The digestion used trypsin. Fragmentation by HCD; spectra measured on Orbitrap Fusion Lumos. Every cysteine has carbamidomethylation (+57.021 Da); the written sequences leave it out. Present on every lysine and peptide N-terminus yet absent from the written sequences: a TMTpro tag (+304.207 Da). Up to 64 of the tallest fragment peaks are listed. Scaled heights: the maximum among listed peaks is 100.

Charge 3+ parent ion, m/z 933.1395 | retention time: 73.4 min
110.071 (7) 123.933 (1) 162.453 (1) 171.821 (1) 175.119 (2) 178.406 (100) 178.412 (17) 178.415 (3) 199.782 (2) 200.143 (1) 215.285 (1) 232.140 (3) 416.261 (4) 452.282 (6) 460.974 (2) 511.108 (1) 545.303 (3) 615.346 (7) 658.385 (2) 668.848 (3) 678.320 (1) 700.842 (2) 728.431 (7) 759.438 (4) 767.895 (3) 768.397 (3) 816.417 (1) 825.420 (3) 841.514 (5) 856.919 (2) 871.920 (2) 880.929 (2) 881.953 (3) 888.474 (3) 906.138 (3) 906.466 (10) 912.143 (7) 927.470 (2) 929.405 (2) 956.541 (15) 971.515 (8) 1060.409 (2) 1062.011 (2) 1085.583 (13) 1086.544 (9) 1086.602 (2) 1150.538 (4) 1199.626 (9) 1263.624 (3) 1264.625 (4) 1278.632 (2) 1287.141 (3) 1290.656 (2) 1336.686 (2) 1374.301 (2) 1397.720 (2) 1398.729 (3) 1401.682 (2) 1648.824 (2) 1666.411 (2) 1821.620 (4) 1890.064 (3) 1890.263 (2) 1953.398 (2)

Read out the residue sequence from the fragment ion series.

A neutral mass of 2796.397 Da follows from the precursor at m/z 933.1395 with charge 3+.

y series from the C-terminal end, starting value H2O + H+ (19.018):
y1 175.119: +156.101 = R
y2 232.140: +57.021 = G
y4 416.261: +184.121 = tentatively A + L/I, order unknown
y5 545.303: +129.042 = E
y6 658.385: +113.082 = L/I
y7 759.438: +101.053 = T
y8 888.474: +129.036 = E
y10 1150.538: +262.064 = tentatively D + M(+15.99), or M + M, order unknown
y11 1263.624: +113.086 = L/I
End of the y ladder to MH+: 1533.78 = a gap, left open

The b ladder begins at 1.007 (a proton) and is read from the N-terminus:
b1 452.282: +451.275 = F with the terminal +304.21
b2 615.346: +163.064 = Y
b3 728.431: +113.085 = L/I
b4 841.514: +113.083 = L/I
b5 956.541: +115.027 = D
b6 1085.583: +129.042 = E
b? 1397.720: +312.137 = a gap, left open

Joining the ladders at b 1397.720 and y 1263.624: 137.07 = H

Partial sequence: FYLLDE[312.137 Da]HL[262.064 Da]ETLE[184.121 Da]GR. Read L as L or I.

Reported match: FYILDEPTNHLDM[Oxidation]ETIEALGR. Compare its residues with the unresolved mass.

The gap of 312.137 is PTN, calculated 312.143.
The gap of 262.064 is DM[Oxidation], calculated 262.062.
The gap of 184.121 is AL, calculated 184.121.
Calculated mass 2796.396 Da; observed 2796.397 Da.

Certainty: 99%
Ions assigned: [(175.119, "y1"), (232.140, "y2"), (416.261, "y4"), (545.303, "y5"), (658.385, "y6"), (759.438, "y7"), (888.474, "y8"), (1150.538, "y10"), (1263.624, "y11"), (700.842, "y12^2"), (856.919, "y15^2"), (452.282, "b1"), (615.346, "b2"), (728.431, "b3"), (841.514, "b4"), (956.541, "b5"), (1085.583, "b6"), (1397.720, "b9"), (767.895, "b10^2"), (881.953, "b12^2"), (971.515, "y9-CH4SO"), (1086.544, "y10-CH4SO"), (1199.626, "y11-CH4SO"), (1336.686, "y12-CH4SO"), (668.848, "y12-CH4SO^2"), (1648.824, "y15-CH4SO"), (1062.011, "b15-NH3^2"), (927.470, "p-NH3^3"), (678.320, "int(PTNHLD)"), (110.071, "immonium H"), (768.397, "b10^2 iso1"), (1398.729, "b9 iso1")]